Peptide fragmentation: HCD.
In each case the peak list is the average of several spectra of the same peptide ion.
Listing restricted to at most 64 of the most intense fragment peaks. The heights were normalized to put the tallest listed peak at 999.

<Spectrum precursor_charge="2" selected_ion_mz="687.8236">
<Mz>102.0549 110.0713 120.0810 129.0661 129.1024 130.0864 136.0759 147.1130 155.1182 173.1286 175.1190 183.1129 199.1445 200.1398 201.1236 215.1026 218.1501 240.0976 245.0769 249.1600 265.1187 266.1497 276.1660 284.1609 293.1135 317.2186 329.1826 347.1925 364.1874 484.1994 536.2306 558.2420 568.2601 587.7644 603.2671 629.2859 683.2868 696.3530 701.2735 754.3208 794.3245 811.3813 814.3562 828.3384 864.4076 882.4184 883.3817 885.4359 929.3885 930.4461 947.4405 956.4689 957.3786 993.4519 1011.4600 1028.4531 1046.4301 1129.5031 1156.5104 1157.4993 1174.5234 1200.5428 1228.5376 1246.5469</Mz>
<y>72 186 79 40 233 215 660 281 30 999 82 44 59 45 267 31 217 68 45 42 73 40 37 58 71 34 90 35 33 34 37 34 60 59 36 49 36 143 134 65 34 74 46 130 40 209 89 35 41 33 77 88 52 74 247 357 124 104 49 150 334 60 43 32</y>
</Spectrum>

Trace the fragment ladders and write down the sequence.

In neutral form, the 2+ precursor at m/z 687.8236 has a mass of 1373.633 Da.

We read the y series from the C-terminus, starting from water plus a proton (19.018):
y1 147.1130: +128.0952 = K
y2 218.1501: +71.0371 = A
y3 347.1925: +129.0424 = E
y4 484.1994: +137.0069 = D(+21.98)
y6 696.3530: +212.1536 = a gap (could be L/I + V, in either order)
y7 811.3813: +115.0283 = D
y8 882.4184: +71.0371 = A
y9 1011.4600: +129.0416 = E
y10 1174.5234: +163.0634 = Y
Taking the last y ion from MH+ leaves 200.12 = a gap (could be L/I + S, or T + V, in either order)

Stepping through the b ions from the N-terminus, beginning from a proton (1.007):
b2 201.1236: +200.1163 = a gap (could be L/I + S, or T + V, in either order)
b3 364.1874: +163.0638 = Y
b? 1028.4531: +664.2657 = a stretch of undetermined residues
b? 1157.4993: +129.0462 = E
b? 1228.5376: +71.0383 = A
The whole peptide (MH+ - H2O) lies 128.09 above the last b ion, matching K

Together the steps give <gap 200.1163>YEAD<gap 212.1536>D[Cation:Na]EAK, with each open stretch written as its mass.

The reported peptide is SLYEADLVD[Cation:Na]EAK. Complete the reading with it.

SL accounts for the 200.1163 gap (calc. 200.116).
LV accounts for the 212.1536 gap (calc. 212.152).
Its calculated mass is 1373.633 Da, and the precursor gives 1373.633.

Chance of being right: 99%
Peak labels: imm E = 102.0549 | y1-H2O = 129.1024 | y1-NH3 = 130.0864 | imm Y = 136.0759 | y1 = 147.1130 | a2 = 173.1286 | b2-H2O = 183.1129 | y2-H2O = 200.1398 | b2 = 201.1236 | y2 = 218.1501 | internal YE-CO = 265.1187 | internal YE = 293.1135 | y3-H2O = 329.1826 | y3 = 347.1925 | b3 = 364.1874 | y4 = 484.1994 | y10 2+ = 587.7644 | y6 = 696.3530 | y7 = 811.3813 | y8-H2O = 864.4076 | y8 = 882.4184 | y9-H2O = 993.4519 | y9 = 1011.4600 | b9 = 1028.4531 | a10 = 1129.5031 | y10-H2O = 1156.5104 | b10 = 1157.4993 | y10 = 1174.5234 | a11 = 1200.5428 | b11 = 1228.5376